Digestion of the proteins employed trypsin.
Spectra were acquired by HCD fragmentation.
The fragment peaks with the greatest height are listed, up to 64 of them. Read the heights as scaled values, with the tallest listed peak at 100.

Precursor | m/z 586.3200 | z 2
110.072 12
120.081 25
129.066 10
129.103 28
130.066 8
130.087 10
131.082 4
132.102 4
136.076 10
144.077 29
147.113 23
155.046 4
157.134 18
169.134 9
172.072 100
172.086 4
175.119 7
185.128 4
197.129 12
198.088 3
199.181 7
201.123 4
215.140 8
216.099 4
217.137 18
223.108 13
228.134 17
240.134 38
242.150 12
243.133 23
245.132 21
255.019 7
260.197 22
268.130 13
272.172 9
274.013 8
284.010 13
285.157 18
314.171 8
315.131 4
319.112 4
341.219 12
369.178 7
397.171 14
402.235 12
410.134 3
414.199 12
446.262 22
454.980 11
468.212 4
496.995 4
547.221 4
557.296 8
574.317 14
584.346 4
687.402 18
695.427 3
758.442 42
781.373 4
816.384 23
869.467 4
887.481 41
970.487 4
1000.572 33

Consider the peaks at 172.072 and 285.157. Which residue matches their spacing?
The residue matching the gap of 113.085 is leucine or isoleucine (L/I), residue mass 113.084.

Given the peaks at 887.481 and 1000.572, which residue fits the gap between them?
The gap comes to 113.091. The residue that fits is leucine or isoleucine (L/I), residue mass 113.084.

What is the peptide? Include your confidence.
[+43.0058]-QIEALQGELK
Confidence: secure, 99%
Alternatives: none close

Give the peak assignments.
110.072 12 unknown
120.081 25 unknown
129.066 10 unknown
129.103 28 y1-18
130.066 8 unknown
130.087 10 y1-17
131.082 4 unknown
132.102 4 unknown
136.076 10 unknown
144.077 29 a1
147.113 23 y1
155.046 4 unknown
157.134 18 int. AL-28
169.134 9 unknown
172.072 100 b1
172.086 4 unknown
175.119 7 unknown
185.128 4 int. AL
197.129 12 unknown
198.088 3 unknown
199.181 7 unknown
201.123 4 unknown
215.140 8 int. IE-28
216.099 4 unknown
217.137 18 unknown
223.108 13 unknown
228.134 17 unknown
240.134 38 unknown
242.150 12 int. LQ
243.133 23 int. IE
245.132 21 unknown
255.019 7 unknown
260.197 22 y2
268.130 13 b2-17
272.172 9 unknown
274.013 8 unknown
284.010 13 unknown
285.157 18 b2
314.171 8 int. IEA
315.131 4 int. QGE
319.112 4 unknown
341.219 12 unknown
369.178 7 unknown
397.171 14 b3-17
402.235 12 unknown
410.134 3 unknown
414.199 12 b3
446.262 22 y4
454.980 11 unknown
468.212 4 b4-17
496.995 4 unknown
547.221 4 unknown
557.296 8 y5-17
574.317 14 y5
584.346 4 unknown
687.402 18 y6
695.427 3 unknown
758.442 42 y7
781.373 4 unknown
816.384 23 unknown
869.467 4 y8-18
887.481 41 y8
970.487 4 unknown
1000.572 33 y9

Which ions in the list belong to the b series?
b1, b2 and b3.

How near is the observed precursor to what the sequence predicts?
From the calculated m/z, 586.3195, an error of +0.8 ppm follows.